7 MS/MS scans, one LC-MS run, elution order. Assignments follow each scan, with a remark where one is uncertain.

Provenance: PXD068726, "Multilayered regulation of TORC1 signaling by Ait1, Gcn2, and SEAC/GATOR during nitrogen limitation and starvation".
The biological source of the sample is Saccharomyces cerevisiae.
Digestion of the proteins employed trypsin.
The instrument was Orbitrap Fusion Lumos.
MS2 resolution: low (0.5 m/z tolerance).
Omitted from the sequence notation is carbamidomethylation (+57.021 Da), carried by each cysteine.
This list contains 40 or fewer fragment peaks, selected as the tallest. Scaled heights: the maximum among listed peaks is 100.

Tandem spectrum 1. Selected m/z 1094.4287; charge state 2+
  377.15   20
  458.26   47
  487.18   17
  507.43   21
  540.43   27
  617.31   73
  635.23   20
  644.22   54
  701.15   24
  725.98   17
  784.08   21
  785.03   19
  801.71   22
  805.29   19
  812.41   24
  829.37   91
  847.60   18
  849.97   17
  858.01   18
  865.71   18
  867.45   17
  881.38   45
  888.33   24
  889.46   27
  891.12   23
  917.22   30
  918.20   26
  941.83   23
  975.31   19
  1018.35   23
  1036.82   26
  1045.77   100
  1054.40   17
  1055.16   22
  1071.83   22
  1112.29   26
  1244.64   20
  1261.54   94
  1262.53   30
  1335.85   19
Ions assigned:
* 1045.77 = prec-H3PO4++
* 1261.54 = b11
* 829.37 = y8-H3PO4
* 617.31 = y6-H3PO4
* 644.22 = b6
* 458.26 = b4
* 1262.53 = b11 13C
* 888.33 = b8
* 812.41 = y7-H2O
Best match: ARDDADEDEEDPDT[Phospho]RSSGK - 0.75; else ARDDADEDEEDPDTRS[Phospho]SGK - 0.10; else ARDDADEDEEDPDTRSS[Phospho]GK - 0.05
Positional isomers that this scan does not fully resolve.
Observed mass: 2186.843 Da

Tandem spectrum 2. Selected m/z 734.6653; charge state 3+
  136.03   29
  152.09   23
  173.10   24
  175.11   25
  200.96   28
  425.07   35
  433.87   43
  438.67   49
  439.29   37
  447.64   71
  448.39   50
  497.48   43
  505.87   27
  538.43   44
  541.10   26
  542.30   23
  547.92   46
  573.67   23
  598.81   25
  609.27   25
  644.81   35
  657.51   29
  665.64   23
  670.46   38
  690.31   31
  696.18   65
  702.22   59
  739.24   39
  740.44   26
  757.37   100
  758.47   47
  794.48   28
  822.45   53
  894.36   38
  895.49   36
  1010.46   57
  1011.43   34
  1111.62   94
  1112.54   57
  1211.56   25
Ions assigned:
* 757.37 = b7
* 447.64 = b8++ or b13+++
* 696.18 = y6
* 702.22 = prec-H3PO4+++
* 758.47 = b7 13C
* 547.92 = b10++
* 497.48 = b9++
* 739.24 = b7-H2O
* 894.36 = b8
* 670.46 = b13++ or b6
* 505.87 = y10-H3PO4++ or y14-H2O+++
* 609.27 = y5
* 175.11 = y1
Best match: RSQQGLSHVTSTGS[Phospho]SSSMER - 0.70; else RSQQGLSHVTSTGSS[Phospho]SSMER - 0.15; else RSQQGLSHVTST[Phospho]GSSSSMER - 0.05
Positional isomers that this scan does not fully resolve.
Observed mass: 2200.974 Da

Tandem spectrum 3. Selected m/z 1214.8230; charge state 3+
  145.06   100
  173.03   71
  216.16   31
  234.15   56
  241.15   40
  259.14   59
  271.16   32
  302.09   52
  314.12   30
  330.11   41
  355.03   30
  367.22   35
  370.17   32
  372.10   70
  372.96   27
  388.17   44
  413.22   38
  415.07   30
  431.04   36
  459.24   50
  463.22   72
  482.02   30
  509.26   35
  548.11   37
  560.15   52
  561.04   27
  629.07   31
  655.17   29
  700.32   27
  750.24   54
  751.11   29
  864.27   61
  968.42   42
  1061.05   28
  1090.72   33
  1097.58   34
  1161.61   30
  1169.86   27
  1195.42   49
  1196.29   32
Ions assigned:
* 145.06 = a2
* 463.22 = y4
* 173.03 = b2
* 864.27 = y8
* 234.15 = y2
* 750.24 = y7
* 302.09 = b3
* 560.15 = b5
* 1195.42 = y11
* 431.04 = b4
* 1196.29 = y11 13C
* 655.17 = b6-H2O
* 751.11 = y7 13C
* 1169.86 = y21++
Best match: TAEEELSSGGEQSPENEDDNNSKSDENGDDNDSK - 0.90
Mods: none
Calculated mass: 3641.4117 Da
Error: +9.7 ppm
Matched intensity: 43%
Observed mass: 3641.447 Da

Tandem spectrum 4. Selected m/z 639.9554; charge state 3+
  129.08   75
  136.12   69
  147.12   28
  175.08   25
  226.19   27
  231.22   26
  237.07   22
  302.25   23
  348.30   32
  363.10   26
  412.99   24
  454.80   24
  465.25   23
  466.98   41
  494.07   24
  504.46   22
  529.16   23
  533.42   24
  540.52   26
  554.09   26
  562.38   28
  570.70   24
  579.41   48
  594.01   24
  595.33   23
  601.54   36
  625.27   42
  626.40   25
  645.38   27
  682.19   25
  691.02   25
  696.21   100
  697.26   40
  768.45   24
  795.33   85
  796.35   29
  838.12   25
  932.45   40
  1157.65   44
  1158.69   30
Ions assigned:
* 696.21 = y6
* 795.33 = y7
* 136.12 = immonium Y
* 579.41 = y10++
* 1157.65 = y10
* 625.27 = y5
* 466.98 = y8++
* 932.45 = y8
* 697.26 = y6 13C
* 1158.69 = y10 13C
* 796.35 = y7 13C
* 562.38 = b9++
* 363.10 = y3
* 175.08 = y1
* 494.07 = y4 or b8++
* 768.45 = y13++
* 570.70 = y10-NH3++ or y10-H2O++
* 529.16 = b4-NH3
Best match: KSS[Phospho]YSQPQHVAMMTSR - 0.40; else KS[Phospho]SYSQPQHVAMMTSR - 0.35; else KSSY[Phospho]SQPQHVAMMTSR - 0.15; else KSSYS[Phospho]QPQHVAMMTSR - 0.05
Positional isomers that this scan does not fully resolve.
Observed mass: 1916.844 Da

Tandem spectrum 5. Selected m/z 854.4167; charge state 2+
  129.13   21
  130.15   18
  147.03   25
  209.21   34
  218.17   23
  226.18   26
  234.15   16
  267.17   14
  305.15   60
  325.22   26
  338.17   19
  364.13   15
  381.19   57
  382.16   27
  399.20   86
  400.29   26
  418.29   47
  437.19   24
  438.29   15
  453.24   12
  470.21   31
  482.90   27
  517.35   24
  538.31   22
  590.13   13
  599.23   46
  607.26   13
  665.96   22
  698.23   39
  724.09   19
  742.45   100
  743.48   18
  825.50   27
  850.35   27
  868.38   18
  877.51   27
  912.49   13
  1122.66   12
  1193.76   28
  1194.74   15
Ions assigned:
* 742.45 = y7
* 399.20 = b3
* 305.15 = y3
* 381.19 = b3-H2O
* 418.29 = y4
* 599.23 = b5
* 698.23 = b6
* 470.21 = b4
* 825.50 = y8-H3PO4
* 147.03 = y1
* 517.35 = y5
* 218.17 = y2
* 129.13 = y1-H2O
* 724.09 = y13++
* 868.38 = b8-H3PO4
* 743.48 = y7 13C
* 234.15 = a2
* 912.49 = y9-H3PO4
* 453.24 = b4-NH3 or y8-H2O++
Best match: NFHAEVST[Phospho]PQVLSAK - 0.70; else NFHAEVS[Phospho]TPQVLSAK - 0.30
Positional isomers that this scan does not fully resolve.
Observed mass: 1706.819 Da

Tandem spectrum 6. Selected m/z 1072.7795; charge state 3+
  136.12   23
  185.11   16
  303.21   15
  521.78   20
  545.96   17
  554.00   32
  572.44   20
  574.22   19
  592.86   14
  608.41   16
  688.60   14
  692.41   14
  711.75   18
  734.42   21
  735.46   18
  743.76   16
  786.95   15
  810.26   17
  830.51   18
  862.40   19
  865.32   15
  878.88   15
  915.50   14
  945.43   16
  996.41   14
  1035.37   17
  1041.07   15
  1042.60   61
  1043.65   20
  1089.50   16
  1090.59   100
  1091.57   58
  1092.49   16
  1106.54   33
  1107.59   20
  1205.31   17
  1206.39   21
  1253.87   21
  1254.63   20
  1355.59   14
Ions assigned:
* 1090.59 = y9
* 1091.57 = y9 13C
* 136.12 = immonium Y
* 734.42 = y6
* 1253.87 = y10
* 574.22 = y5
* 862.40 = y7
* 545.96 = y9++
* 608.41 = b5
* 303.21 = y2
Best match: M[Oxidation]SDEEHTFETADAGSS[Phospho]ATYPMQCSALRK - 0.25; else M[Oxidation]SDEEHTFETADAGS[Phospho]SATYPMQCSALRK - 0.20; else M[Oxidation]SDEEHTFETADAGSSAT[Phospho]YPMQCSALRK - 0.15; else M[Oxidation]SDEEHT[Phospho]FETADAGSSATYPMQCSALRK - 0.10
Positional isomers that this scan does not fully resolve.
Observed mass: 3215.317 Da

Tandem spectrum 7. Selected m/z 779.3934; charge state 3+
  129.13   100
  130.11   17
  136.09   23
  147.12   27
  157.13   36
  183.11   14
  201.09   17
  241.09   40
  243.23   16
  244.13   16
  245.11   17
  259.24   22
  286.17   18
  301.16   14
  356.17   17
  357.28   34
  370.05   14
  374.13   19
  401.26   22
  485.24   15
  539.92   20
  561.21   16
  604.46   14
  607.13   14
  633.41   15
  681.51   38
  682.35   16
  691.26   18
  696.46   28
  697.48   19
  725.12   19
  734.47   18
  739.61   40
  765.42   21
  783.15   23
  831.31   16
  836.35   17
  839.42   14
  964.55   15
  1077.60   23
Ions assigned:
* 129.13 = a2 or y1-H2O
* 739.61 = y13++
* 157.13 = b2
* 357.28 = y3
* 696.46 = y6
* 147.12 = y1
* 783.15 = y14++
* 1077.60 = y9
* 765.42 = y7-H3PO4
* 691.26 = y12++
* 286.17 = b3
* 243.23 = y2-NH3
* 964.55 = y8
* 839.42 = y15++
Best match: GVEEEDISPGFVLTS[Phospho]PKNPIK - 0.95; else GVEEEDISPGFVLT[Phospho]SPKNPIK - 0.05
Positional isomers that this scan does not fully resolve.
Mods: phosphorylation on S15
Calculated mass: 2335.1349 Da
Error: +10.1 ppm
Matched intensity: 46%
Observed mass: 2335.158 Da